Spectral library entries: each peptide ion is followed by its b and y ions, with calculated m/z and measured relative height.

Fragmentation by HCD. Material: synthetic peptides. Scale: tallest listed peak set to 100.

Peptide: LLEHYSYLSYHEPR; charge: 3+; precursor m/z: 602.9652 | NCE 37
{175.119, 14} y1
{227.175, 12} b2
{269.640, 30} y4++
{272.172, 100} y2
{351.172, 6} y5++
{394.688, 7} y6++
{401.214, 19} y3
{451.230, 5} y7++
{493.277, 8} b4
{532.762, 2} y8++
{538.273, 45} y4
{576.278, 5} y9++
{656.340, 8} b5
{657.809, 6} y10++
{701.337, 23} y5
{726.339, 6} y11++
{743.372, 11} b6
{788.369, 49} y6
{901.453, 18} y7
{906.436, 9} b7
{1019.520, 3} b8
{1064.516, 7} y8
{1106.552, 1} b9
{1151.548, 20} y9
{1314.611, 12} y10

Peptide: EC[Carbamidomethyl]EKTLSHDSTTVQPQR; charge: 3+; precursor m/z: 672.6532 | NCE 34
{175.119, 38} y1
{290.081, 23} b2
{400.230, 87} y3
{528.289, 49} y4
{550.737, 28} b9++
{584.789, 33} y10++
{627.357, 63} y5
{728.405, 65} y6
{735.371, 14} y13++
{799.418, 16} y14++
{829.453, 49} y7
{848.382, 14} b7
{863.940, 19} y15++
{916.485, 100} y8
{1031.512, 82} y9

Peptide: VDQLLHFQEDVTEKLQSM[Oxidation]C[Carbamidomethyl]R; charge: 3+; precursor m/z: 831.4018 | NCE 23
{215.103, 5} b2
{343.161, 17} b3
{456.245, 10} b4
{469.731, 15} y7++
{569.217, 17} y4
{569.329, 16} b5
{584.776, 6} y9++
{613.296, 8} b10++
{634.310, 29} y10++
{691.824, 8} y11++
{697.276, 23} y5
{706.388, 10} b6
{713.354, 6} b12++
{820.374, 26} y13++
{841.923, 8} b14++
{893.909, 39} y14++
{962.438, 100} y15++
{1018.980, 35} y16++
{1075.522, 7} y17++